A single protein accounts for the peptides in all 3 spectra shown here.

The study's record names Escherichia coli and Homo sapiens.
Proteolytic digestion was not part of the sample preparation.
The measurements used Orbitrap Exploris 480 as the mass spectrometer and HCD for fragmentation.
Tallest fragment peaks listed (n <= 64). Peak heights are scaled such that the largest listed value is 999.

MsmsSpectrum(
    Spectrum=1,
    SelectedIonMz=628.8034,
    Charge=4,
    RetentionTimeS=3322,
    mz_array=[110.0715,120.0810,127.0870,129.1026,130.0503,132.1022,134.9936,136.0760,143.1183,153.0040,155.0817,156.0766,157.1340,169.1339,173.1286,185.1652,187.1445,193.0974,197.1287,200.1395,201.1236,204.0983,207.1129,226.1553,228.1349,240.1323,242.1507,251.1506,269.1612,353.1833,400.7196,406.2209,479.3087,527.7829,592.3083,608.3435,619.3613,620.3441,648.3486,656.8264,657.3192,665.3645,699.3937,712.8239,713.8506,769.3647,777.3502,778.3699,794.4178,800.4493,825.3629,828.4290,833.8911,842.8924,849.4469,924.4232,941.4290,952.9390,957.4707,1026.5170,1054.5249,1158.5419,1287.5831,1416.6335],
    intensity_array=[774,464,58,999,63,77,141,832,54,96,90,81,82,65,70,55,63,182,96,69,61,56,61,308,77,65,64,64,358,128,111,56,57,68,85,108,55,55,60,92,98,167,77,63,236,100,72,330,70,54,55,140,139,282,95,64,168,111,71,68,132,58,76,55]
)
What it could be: {"PKGPVEGYEENEEFLRTMHHL": "99%"}
Fragment annotation: 110.07 (imm(H)), 120.08 (imm(F)), 127.09 (internal GP-CO), 132.10 (y1), 136.08 (y3³⁺), 155.08 (internal GP), 169.13 (internal PV-CO), 197.13 (internal PV), 226.16 (b2), 251.15 (y2-H2O), 269.16 (y2), 406.22 (y3), 527.78 (y8²⁺), 592.31 (y9²⁺), 608.34 (b6), 656.83 (y10²⁺), 665.36 (b7), 713.85 (y11²⁺), 769.36 (y12-H2O²⁺), 778.37 (y12²⁺), 794.42 (y6), 828.43 (b8), 833.89 (y13-H2O²⁺), 842.89 (y13²⁺), 924.42 (y14²⁺), 952.94 (y15²⁺), 957.47 (b9)

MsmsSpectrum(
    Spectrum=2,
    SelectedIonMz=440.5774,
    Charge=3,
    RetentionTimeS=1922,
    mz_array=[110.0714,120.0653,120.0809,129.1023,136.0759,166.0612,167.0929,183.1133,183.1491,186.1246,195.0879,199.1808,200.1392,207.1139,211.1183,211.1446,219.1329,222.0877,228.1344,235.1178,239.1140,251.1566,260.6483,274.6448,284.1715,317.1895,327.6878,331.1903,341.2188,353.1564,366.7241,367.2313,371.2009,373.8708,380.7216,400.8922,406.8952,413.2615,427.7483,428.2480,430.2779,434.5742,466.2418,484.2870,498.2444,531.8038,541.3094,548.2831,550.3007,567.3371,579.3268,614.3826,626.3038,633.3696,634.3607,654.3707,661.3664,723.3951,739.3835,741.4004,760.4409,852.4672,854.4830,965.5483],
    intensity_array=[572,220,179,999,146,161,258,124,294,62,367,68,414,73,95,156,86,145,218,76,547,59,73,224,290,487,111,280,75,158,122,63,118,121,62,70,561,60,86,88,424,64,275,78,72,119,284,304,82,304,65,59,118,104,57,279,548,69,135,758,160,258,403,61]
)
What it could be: {"THNLLSSHVRGV": "99%"}
Fragment annotation: 110.07 (imm(H)), 211.12 (a2), 239.11 (b2), 284.17 (y5²⁺), 327.69 (y6²⁺), 341.22 (internal NLL), 353.16 (b3), 371.20 (y7²⁺), 406.90 (y11³⁺), 427.75 (y8²⁺), 428.25 (internal NLLS), 430.28 (y4), 434.57 (parent-H2O³⁺), 466.24 (b4), 484.29 (y9²⁺), 541.31 (y10²⁺), 567.34 (y5), 579.33 (b5), 654.37 (y6), 723.40 (y7-H2O), 741.40 (y7), 854.48 (y8)

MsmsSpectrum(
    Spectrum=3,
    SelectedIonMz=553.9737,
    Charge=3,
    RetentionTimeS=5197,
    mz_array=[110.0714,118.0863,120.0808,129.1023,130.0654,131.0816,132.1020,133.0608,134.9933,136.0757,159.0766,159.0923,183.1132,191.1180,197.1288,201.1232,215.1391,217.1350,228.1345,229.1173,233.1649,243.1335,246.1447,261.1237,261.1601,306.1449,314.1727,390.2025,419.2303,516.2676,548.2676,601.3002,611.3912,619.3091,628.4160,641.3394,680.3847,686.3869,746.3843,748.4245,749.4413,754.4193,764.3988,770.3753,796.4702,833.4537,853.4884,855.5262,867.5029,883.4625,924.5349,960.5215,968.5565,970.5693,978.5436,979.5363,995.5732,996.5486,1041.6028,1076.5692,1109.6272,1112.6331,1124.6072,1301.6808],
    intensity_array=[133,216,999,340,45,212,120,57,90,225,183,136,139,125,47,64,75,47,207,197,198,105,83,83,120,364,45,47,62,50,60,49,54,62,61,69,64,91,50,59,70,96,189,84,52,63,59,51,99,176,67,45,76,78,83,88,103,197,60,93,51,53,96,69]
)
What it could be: {"SAFLEAADNLRLIQV": "99%"}
Fragment annotation: 118.09 (y1), 120.08 (imm(F)), 131.08 (a2), 159.08 (b2), 228.13 (y2-H2O), 229.12 (y2-NH3), 246.14 (y2), 306.14 (b3), 314.17 (internal LEA), 390.20 (internal FLE), 419.23 (b4), 548.27 (b5), 601.30 (b6-H2O), 611.39 (y5-NH3), 619.31 (b6), 628.42 (y5), 970.57 (y8), 1041.60 (y9), 1112.63 (y10), 1301.68 (b12)
Looks chimeric with: RLTDSLFLWVGATPHLRNL (4+), giving 132.10 (y1), 686.39 (b6), 749.44 (y6), 833.45 (b7), 978.54 (y9)

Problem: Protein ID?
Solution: Multifunctional methyltransferase subunit TRM112-like protein (TRMT112, Q9UI30, Homo sapiens).

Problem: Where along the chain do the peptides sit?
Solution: THNLLSSHVRGV (5-16), SAFLEAADNLRLIQV (52-66), PKGPVEGYEENEEFLRTMHHL (67-87).

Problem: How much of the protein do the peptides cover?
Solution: 48 of 125 amino acid residues (38%).